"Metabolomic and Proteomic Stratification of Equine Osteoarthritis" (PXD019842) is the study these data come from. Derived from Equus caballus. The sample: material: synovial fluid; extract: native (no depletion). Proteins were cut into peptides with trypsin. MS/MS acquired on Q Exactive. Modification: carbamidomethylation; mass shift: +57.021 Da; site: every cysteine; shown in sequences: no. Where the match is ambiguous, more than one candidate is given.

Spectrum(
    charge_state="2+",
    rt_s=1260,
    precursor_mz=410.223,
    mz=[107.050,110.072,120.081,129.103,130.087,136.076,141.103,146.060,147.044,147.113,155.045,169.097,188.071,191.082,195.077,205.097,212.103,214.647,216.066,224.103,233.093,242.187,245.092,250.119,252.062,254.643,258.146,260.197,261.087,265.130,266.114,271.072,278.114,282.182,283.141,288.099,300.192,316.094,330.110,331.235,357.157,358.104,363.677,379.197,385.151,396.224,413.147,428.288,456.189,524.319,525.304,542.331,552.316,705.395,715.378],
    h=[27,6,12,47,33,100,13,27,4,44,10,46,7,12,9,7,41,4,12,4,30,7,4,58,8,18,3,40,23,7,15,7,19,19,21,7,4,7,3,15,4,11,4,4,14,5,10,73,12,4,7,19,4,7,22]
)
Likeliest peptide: NYNPALK (very strong, 99%)
Modified residues: none; Molecular formula: C37H58N10O11; Explained intensity: 65%; Cleavages seen: 6 of 6; Order taken from the database: none
Labelled peaks: immonium Y = 136.076 | y4 = 428.288 | a2 = 250.119 | y1-H2O = 129.103 | internal PA = 169.097 | y1 = 147.113 | internal NP = 212.103 | y2 = 260.197 | y1-NH3 = 130.087 | b2-NH3 = 261.087 | internal NPA = 283.141 | internal PAL = 282.182 | y5 = 542.331 | b2 = 278.114 | y3 = 331.235 | internal PA-CO = 141.103 | y6 = 705.395 | y5-NH3 = 525.304 | y2-H2O = 242.187 | internal NPAL = 396.224 | y4^2+ = 214.647